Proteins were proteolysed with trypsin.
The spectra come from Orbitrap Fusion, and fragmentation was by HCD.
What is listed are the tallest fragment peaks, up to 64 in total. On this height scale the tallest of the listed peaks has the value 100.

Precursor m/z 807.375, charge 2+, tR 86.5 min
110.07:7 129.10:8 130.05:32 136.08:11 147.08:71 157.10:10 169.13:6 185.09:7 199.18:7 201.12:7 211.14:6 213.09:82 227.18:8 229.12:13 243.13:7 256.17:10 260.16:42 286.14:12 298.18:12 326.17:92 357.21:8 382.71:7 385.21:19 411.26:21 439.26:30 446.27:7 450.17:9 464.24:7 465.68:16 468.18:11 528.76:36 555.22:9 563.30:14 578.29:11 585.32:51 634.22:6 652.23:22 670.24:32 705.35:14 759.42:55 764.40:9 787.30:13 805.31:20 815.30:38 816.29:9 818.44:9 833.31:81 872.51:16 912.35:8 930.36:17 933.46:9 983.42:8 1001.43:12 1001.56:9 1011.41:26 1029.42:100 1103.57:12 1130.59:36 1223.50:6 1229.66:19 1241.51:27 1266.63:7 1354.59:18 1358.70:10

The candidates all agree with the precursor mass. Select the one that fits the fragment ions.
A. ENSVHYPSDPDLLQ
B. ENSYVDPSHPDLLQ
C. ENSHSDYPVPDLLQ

Answer: C

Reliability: secure
What each peak is: 147.08 y1, 260.16 y2, 585.32 y5, 468.18 b4, 555.22 b5, 670.24 b6, 833.31 b7, 930.36 b8, 465.68 b8^2, 1029.42 b9, 1241.51 b11, 1354.59 b12, 130.05 y1-NH3, 243.13 y2-NH3, 450.17 b4-H2O, 652.23 b6-H2O, 815.30 b7-H2O, 816.29 b7-NH3, 912.35 b8-H2O, 1011.41 b9-H2O, 1223.50 b11-H2O, 805.31 a7, 1001.43 a9, 185.09 PD-CO internal, 199.18 LL-CO internal, 201.12 DL-CO internal, 213.09 PD internal, 227.18 LL internal, 229.12 DL internal, 326.17 PDL internal, 439.26 PDLL internal, 110.07 imm(H), 136.08 imm(Y)